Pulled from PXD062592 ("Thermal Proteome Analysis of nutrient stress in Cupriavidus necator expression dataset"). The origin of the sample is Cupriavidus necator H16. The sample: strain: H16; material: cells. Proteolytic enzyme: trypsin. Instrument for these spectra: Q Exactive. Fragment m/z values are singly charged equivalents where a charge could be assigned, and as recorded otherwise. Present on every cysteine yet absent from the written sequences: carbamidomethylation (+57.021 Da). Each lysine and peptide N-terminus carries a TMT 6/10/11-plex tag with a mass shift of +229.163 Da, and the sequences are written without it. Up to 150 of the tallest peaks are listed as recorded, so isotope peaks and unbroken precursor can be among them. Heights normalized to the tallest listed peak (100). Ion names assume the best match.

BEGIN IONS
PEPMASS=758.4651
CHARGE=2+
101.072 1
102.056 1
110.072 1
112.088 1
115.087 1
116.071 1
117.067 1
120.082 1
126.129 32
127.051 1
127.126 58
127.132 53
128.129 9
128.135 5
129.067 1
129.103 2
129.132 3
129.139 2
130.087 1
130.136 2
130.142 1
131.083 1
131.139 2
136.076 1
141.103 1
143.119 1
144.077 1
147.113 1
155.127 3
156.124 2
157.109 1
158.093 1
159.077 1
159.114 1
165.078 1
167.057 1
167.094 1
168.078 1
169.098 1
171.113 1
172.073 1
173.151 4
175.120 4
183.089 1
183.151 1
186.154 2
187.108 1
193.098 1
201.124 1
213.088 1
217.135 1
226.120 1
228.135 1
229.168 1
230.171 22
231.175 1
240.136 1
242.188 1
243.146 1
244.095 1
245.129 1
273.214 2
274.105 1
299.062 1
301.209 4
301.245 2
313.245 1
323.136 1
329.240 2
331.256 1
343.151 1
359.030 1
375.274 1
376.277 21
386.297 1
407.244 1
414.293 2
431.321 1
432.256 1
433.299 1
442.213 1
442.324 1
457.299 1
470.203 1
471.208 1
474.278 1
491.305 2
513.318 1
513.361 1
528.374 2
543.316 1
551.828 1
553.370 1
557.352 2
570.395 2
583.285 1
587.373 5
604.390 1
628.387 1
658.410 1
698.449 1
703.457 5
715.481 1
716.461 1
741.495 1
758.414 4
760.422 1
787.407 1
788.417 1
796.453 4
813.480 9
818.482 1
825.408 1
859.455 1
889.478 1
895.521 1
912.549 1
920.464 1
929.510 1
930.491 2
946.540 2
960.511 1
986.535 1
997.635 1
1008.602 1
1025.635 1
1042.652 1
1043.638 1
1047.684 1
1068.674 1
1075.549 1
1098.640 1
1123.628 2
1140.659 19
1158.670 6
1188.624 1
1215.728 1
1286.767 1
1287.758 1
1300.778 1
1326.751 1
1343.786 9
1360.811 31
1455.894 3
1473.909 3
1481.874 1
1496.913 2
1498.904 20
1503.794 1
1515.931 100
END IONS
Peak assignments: 1515.931 -> parent, 127.126 -> reporter ion, 127.132 -> reporter ion, 126.129 -> reporter ion, 230.171 -> whole tag, 376.277 -> y1, 1140.659 -> b8, 813.480 -> b5, 128.129 -> reporter ion, 703.457 -> y4, 128.135 -> reporter ion, 301.209 -> b1, 796.453 -> b5-NH3, 129.132 -> reporter ion, 129.139 -> reporter ion, 1123.628 -> b8-NH3, 131.139 -> reporter ion, 414.293 -> b2, 570.395 -> b3, 273.214 -> a1, 491.305 -> y2, 130.136 -> reporter ion, 946.540 -> y6, 130.142 -> reporter ion, 604.390 -> y3, 818.482 -> y5, 231.175 -> whole tag 13C, 386.297 -> a2, 1215.728 -> y8, 1025.635 -> b7, 101.072 -> immonium Q, 112.088 -> immonium R-NH3, 912.549 -> b6, 553.370 -> b3-NH3, 407.244 -> b5(2+), 895.521 -> b6-NH3, 1008.602 -> b7-NH3, 997.635 -> a7, 698.449 -> b4, 551.828 -> y7(2+), 929.510 -> y6-NH3, 543.316 -> y7-NH3(2+), 474.278 -> y2-NH3, 513.318 -> b7(2+)
Proposed peptides:
- AIRQDVLDK, 99%
Molecular formula: C61[13C]8H120N16[15N]2O19; Theoretical neutral mass: 1514.9186 Da; Cleavages seen: 8 of 8; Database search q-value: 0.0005; Protein's organism: Cupriavidus necator